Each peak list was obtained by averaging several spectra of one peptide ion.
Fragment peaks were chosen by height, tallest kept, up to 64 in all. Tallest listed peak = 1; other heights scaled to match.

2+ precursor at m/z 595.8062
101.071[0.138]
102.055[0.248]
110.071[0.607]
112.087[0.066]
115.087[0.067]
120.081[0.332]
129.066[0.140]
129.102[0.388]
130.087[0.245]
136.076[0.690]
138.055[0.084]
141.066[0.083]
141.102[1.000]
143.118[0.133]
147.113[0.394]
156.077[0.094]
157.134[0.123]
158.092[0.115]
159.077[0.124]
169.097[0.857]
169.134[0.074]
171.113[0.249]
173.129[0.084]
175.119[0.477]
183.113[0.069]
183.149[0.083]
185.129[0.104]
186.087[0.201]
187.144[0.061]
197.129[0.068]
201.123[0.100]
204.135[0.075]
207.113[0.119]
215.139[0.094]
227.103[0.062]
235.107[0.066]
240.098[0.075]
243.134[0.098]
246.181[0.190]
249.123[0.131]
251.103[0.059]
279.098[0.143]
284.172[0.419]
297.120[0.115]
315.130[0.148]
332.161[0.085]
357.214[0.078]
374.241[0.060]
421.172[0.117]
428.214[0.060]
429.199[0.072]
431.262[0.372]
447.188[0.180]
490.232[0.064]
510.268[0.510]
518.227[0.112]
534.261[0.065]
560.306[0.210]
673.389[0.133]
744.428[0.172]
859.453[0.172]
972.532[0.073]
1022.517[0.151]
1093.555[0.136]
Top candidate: PAYDALQ(+0.98)GQVK, very strong, 99%
PTMs: deamidation on Q7
Molecular formula: C53H83N13O18
Explained intensity: 61%
Cleavages seen: 10 of 10
From protein: 5-methyltetrahydropteroyltriglutamate--homocysteine methyltransferase (metE, P25665)
Protein's organism: Escherichia coli
Fragment assignments: {"141.102": "a2", "169.097": "b2", "136.076": "imm(Y)", "147.113": "y1", "129.102": "y1-H2O", "431.262": "y4", "130.087": "y1-NH3", "560.306": "y5", "186.087": "int(GQ)", "246.181": "y2", "447.188": "b4", "744.428": "y7", "859.453": "y8", "1022.517": "y9", "315.130": "int(Q(+0.98)GQ)", "279.098": "int(YD)", "101.071": "imm(Q)", "1093.555": "y10", "673.389": "y6", "157.134": "int(AL-CO)", "207.113": "int(AY-CO)", "421.172": "int(AYDA)", "158.092": "int(GQ-CO)", "518.227": "b5", "185.129": "int(AL)", "243.134": "int(LQ(+0.98))", "215.139": "int(LQ(+0.98)-CO)", "332.161": "b3", "357.214": "y3-NH3", "429.199": "int(DALQ(+0.98))", "235.107": "int(AY)", "490.232": "a5", "428.214": "int(LQ(+0.98)GQ)", "374.241": "y3", "251.103": "int(YD-CO)"}

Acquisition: The specimen is from Escherichia coli. The technique used to fragment the peptides was HCD.